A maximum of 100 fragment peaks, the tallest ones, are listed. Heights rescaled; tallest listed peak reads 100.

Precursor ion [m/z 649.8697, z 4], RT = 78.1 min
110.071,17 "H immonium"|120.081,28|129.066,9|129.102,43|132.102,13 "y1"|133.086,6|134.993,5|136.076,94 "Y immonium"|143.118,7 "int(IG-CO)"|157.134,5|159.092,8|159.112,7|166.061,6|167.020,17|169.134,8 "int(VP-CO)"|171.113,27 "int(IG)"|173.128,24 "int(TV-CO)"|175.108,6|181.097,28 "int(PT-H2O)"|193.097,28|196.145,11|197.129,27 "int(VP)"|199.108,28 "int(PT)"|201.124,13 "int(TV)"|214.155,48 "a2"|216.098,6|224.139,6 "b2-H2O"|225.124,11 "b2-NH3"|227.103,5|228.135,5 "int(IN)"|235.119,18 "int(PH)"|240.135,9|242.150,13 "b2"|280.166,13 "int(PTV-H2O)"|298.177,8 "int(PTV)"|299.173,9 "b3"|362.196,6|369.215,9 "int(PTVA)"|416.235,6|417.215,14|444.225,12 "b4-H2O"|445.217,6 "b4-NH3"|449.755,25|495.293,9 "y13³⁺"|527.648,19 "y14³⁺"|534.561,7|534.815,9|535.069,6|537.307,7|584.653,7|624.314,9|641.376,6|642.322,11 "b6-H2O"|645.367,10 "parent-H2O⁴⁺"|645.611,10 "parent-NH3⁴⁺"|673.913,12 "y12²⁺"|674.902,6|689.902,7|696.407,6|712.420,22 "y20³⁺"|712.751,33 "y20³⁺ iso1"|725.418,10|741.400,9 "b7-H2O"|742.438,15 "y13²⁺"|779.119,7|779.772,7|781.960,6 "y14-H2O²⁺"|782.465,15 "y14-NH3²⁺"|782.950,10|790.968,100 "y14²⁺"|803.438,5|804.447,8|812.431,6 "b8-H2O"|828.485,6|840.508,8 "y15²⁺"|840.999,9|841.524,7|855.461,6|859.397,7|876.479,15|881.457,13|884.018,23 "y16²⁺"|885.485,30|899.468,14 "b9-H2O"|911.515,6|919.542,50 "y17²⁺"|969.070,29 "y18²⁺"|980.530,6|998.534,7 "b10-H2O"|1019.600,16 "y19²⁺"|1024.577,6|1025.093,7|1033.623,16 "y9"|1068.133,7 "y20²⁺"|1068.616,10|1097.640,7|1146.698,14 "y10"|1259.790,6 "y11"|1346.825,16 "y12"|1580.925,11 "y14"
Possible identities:
1. QIGYPTVASVPHSIINGYKRVLAL (confident)
Calculated monoisotopic mass: 2595.4537 Da; Error: -1.5 ppm; Explained intensity: 65%; Cleavages seen: 15 of 23; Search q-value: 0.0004; From protein: Large ribosomal subunit protein uL10 (RPLP0, P05388); Protein positions: 228-251; Species: Homo sapiens; Order not shown by the fragments: Q1-I2, N16-A23

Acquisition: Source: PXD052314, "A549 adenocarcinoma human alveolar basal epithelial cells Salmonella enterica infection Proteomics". The study's record names Escherichia coli and Homo sapiens. The sample: strain: A549; material: cells. The spectra come from peptides that were not subjected to protease digestion. Run on Orbitrap Exploris 480, fragmented with HCD.